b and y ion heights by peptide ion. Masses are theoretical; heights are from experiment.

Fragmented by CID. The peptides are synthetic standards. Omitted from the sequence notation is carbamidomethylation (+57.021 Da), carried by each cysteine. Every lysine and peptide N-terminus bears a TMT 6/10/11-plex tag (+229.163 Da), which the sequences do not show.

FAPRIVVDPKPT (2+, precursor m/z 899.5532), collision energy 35
[377.239,1] <b1>
[448.276,2] <b2>
[564.342,7] <b8++>
[671.429,92] <y4>
[701.430,1] <b4>
[786.456,2] <y5>
[791.498,31] <b10++>
[840.024,2] <b11++>
[984.593,1] <y7>
[1012.651,3] <b7>
[1127.677,100] <b8>

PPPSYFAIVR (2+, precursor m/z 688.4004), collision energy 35
[274.187,1] <y2>
[327.223,3] <b1>
[387.271,1] <y3>
[458.309,3] <y4>
[476.766,2] <y8++>
[525.293,9] <y9++>
[605.377,4] <y5>
[608.361,5] <b4>
[768.440,3] <y6>
[771.424,33] <b5>
[855.472,3] <y7>
[918.492,12] <b6>
[952.525,23] <y8>
[989.529,34] <b7>
[1049.578,100] <y9>
[1102.613,26] <b8>
[1201.682,27] <b9>

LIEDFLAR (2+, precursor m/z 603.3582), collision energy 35
[175.119,3] <y1>
[343.254,13] <b1>
[359.240,1] <y3>
[456.338,9] <b2>
[506.309,100] <y4>
[585.381,13] <b3>
[621.336,11] <y5>
[700.408,98] <b4>
[750.378,6] <y6>
[847.476,17] <b5>
[863.462,17] <y7>
[960.560,15] <b6>
[1031.597,14] <b7>

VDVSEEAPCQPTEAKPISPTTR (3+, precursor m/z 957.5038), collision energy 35
[329.239,6] <b1>
[386.222,10] <y7++>
[444.266,52] <b2>
[474.267,11] <y4>
[543.334,19] <b3>
[561.299,15] <y5>
[564.851,8] <y8++>
[600.369,32] <y9++>
[630.366,12] <b4>
[664.890,7] <y10++>
[674.383,4] <y6>
[715.414,2] <y11++>
[759.409,34] <b5>
[763.941,38] <y12++>
[771.436,100] <y7>
[827.970,9] <y13++>
[888.451,91] <b6>
[907.985,9] <y14++>
[959.488,32] <b7>
[992.030,30] <y16++>
[1050.538,56] <b15++>
[1056.541,23] <b8>
[1099.064,4] <b16++>
[1121.073,8] <y18++>
[1128.694,16] <y8>
[1155.606,20] <b17++>
[1164.589,20] <y19++>
[1199.122,9] <b18++>
[1199.731,30] <y9>
[1214.123,73] <y20++>
[1216.572,10] <b9>
[1271.636,42] <y21++>
[1298.172,2] <b20++>
[1328.774,9] <y10>
[1344.630,24] <b10>
[1348.696,19] <b21++>
[1429.821,6] <y11>
[1526.874,48] <y12>
[1542.731,2] <b12>
[1654.932,4] <y13>
[1671.773,10] <b13>
[1742.810,3] <b14>
[1814.963,2] <y14>
[1912.016,7] <y15>
[1983.053,1] <y16>

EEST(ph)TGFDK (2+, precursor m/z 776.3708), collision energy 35
[359.213,14] <b1>
[376.276,99] <y1>
[398.724,1] <y5++>
[488.255,29] <b2>
[489.231,11] <y6++>
[491.303,12] <y2>
[575.287,9] <b3>
[638.371,10] <y3>
[695.393,45] <y4>
[756.301,7] <b4>
[796.440,100] <y5>
[857.349,1] <b5>
[914.371,4] <b6>
[977.454,3] <y6>
[1061.439,14] <b7>
[1064.486,8] <y7>
[1176.466,56] <b8>

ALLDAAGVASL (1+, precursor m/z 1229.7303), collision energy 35
[414.291,7] <b2>
[527.375,10] <b3>
[642.402,69] <b4>
[713.440,29] <b5>
[784.477,40] <b6>
[841.498,60] <b7>
[940.567,100] <b8>
[1011.604,72] <b9>
[1098.636,35] <b10>

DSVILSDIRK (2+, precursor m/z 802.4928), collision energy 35
[345.197,5] <b1>
[376.276,10] <y1>
[432.229,5] <b2>
[531.298,9] <b3>
[532.377,3] <y2>
[586.882,1] <y8++>
[614.859,5] <b9++>
[630.398,58] <y9++>
[644.382,14] <b4>
[645.461,100] <y3>
[757.466,11] <b5>
[760.488,3] <y4>
[844.498,3] <b6>
[847.520,5] <y5>
[959.525,79] <b7>
[960.604,33] <y6>
[1072.609,1] <b8>
[1073.688,8] <y7>
[1172.756,2] <y8>
[1228.710,6] <b9>
[1259.788,7] <y9>

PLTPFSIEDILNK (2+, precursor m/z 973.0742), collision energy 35
[376.276,13] <y1>
[440.307,29] <b2>
[490.319,14] <y2>
[541.355,55] <b3>
[603.403,22] <y3>
[638.407,2] <b4>
[702.900,2] <y10++>
[716.487,52] <y4>
[785.476,10] <b5>
[809.966,2] <y12++>
[831.514,16] <y5>
[872.508,10] <b6>
[960.556,7] <y6>
[985.592,5] <b7>
[1073.640,9] <y7>
[1114.635,11] <b8>
[1160.672,15] <y8>
[1229.661,48] <b9>
[1307.741,5] <y9>
[1342.746,14] <b10>
[1404.794,100] <y10>
[1455.830,10] <b11>
[1505.841,16] <y11>
[1569.873,10] <b12>
[1618.925,4] <y12>

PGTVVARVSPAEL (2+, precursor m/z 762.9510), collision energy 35
[384.244,4] <b2>
[429.234,8] <y4>
[455.787,9] <b7++>
[485.292,10] <b3>
[505.321,3] <b8++>
[516.266,3] <y5>
[548.837,13] <b9++>
[584.361,15] <b4>
[597.364,2] <b10++>
[615.335,2] <y6>
[632.882,15] <b11++>
[683.429,42] <b5>
[697.404,100] <b12++>
[771.436,5] <y7>
[842.473,9] <y8>
[910.567,3] <b7>
[941.541,17] <y9>
[1009.636,3] <b8>
[1040.610,13] <y10>
[1096.668,9] <b9>
[1141.658,6] <y11>
[1198.679,7] <y12>
[1264.757,1] <b11>

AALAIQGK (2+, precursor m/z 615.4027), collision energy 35
[301.207,36] <b1>
[372.244,64] <b2>
[373.242,8] <y5++>
[376.276,15] <y1>
[433.297,64] <y2>
[485.328,77] <b3>
[556.366,100] <b4>
[561.356,79] <y3>
[669.450,54] <b5>
[674.440,66] <y4>
[745.477,81] <y5>
[797.508,36] <b6>
[854.530,7] <b7>
[858.561,36] <y6>
[929.598,37] <y7>

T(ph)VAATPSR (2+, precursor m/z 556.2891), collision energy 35
[175.119,23] <y1>
[230.629,16] <y4++>
[262.151,2] <y2>
[301.666,1] <y6++>
[351.201,1] <y7++>
[359.204,53] <y3>
[411.184,49] <b1>
[460.251,60] <y4>
[510.253,11] <b2>
[531.289,45] <y5>
[581.290,27] <b3>
[602.326,55] <y6>
[652.327,48] <b4>
[701.394,100] <y7>
[753.375,10] <b5>
[937.459,4] <b7>

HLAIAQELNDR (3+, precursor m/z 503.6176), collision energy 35
[175.119,7] <y1>
[240.660,11] <b2++>
[259.140,2] <y4++>
[276.179,28] <b3++>
[290.146,8] <y2>
[323.661,1] <y5++>
[332.721,100] <b4++>
[367.229,12] <b1>
[368.239,64] <b5++>
[387.691,21] <y6++>
[404.189,36] <y3>
[423.209,27] <y7++>
[432.269,95] <b6++>
[479.751,18] <y8++>
[480.313,19] <b2>
[496.790,61] <b7++>
[517.273,68] <y4>
[551.350,76] <b3>
[553.332,39] <b8++>
[571.812,1] <y10++>
[610.353,12] <b9++>
[646.315,72] <y5>
[664.434,45] <b4>
[667.867,8] <b10++>
[735.471,28] <b5>
[774.374,55] <y6>
[845.411,28] <y7>
[863.530,4] <b6>
[958.495,6] <y8>

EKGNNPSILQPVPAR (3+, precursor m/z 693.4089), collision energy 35
[343.209,9] <y3>
[359.213,5] <b1>
[387.250,2] <b3++>
[442.277,2] <y4>
[444.271,12] <b4++>
[501.293,62] <b5++>
[539.330,83] <y5>
[549.819,12] <b6++>
[593.335,69] <b7++>
[649.877,42] <b8++>
[667.389,17] <y6>
[681.878,9] <y13++>
[706.419,44] <b9++>
[716.471,4] <b2>
[770.448,100] <b10++>
[773.492,1] <b3>
[780.473,35] <y7>
[818.975,3] <b11++>
[860.507,11] <y14++>
[868.509,9] <b12++>
[887.535,4] <b4>
[893.557,13] <y8>
[917.035,3] <b13++>
[952.554,11] <b14++>
[980.589,5] <y9>
[1001.578,10] <b5>
[1077.641,23] <y10>
[1185.663,1] <b7>
[1191.684,3] <y11>
[1298.747,2] <b8>
[1411.831,2] <b9>

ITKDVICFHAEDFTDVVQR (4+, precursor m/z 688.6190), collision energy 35
[303.178,1] <y2>
[343.254,2] <b1>
[401.284,2] <b3++>
[402.246,3] <y3>
[458.797,29] <b4++>
[490.246,1] <y8++>
[501.314,23] <y4>
[508.331,15] <b5++>
[524.971,43] <b9+++>
[548.650,21] <b10+++>
[564.873,14] <b6++>
[579.607,2] <y14+++>
[590.286,1] <y10++>
[591.664,41] <b11+++>
[616.341,10] <y5>
[630.006,100] <b12+++>
[644.889,29] <b7++>
[650.972,1] <y16+++>
[658.815,7] <y11++>
[679.029,5] <b13+++>
[712.711,2] <b14+++>
[717.389,14] <y6>
[718.423,61] <b8++>
[732.349,2] <y12++>
[751.054,15] <b15+++>
[784.077,6] <b16+++>
[786.952,10] <b9++>
[803.741,4] <y18+++>
[812.365,2] <y13++>
[817.099,3] <b17+++>
[822.471,2] <b10++>
[859.786,5] <b18+++>
[864.457,18] <y7>
[868.907,1] <y14++>
[886.992,1] <b11++>
[916.587,1] <b4>
[918.441,6] <y15++>
[944.506,3] <b12++>
[979.484,17] <y8>
[1108.527,18] <y9>
[1126.077,1] <b15++>
[1175.611,1] <b16++>
[1179.564,18] <y10>
[1316.623,1] <y11>